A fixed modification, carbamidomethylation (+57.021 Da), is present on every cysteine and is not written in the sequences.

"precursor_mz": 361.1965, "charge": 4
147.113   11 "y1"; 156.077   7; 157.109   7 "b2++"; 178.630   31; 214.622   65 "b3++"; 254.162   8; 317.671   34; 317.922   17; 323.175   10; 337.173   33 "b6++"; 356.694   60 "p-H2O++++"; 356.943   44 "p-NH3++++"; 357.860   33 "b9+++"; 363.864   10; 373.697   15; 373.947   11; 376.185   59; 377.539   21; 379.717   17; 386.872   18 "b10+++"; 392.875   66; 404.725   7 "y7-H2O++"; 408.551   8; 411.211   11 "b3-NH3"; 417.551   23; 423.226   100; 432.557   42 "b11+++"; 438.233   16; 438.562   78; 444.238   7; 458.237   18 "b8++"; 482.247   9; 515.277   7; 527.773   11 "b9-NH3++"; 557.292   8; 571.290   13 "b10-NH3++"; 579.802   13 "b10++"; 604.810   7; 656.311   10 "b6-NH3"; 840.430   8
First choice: RRDTSGLERSHK
Confidence: high
Modifications: none | Molecular formula: C57H100N24O20 | Monoisotopic mass: 1440.7546 Da | Mass error: +1.6 ppm | Cleavages seen: 7 of 11 | Order not fixed by the main ion series: T4-G6, L7-E8

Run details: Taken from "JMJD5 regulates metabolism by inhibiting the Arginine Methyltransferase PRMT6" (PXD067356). The study's record names Homo sapiens and Mus musculus. Sample conditions: genotype: JMJD5 wild type. The proteins underwent trypsin digestion. Spectra from Orbitrap Fusion Lumos, fragmentation method HCD.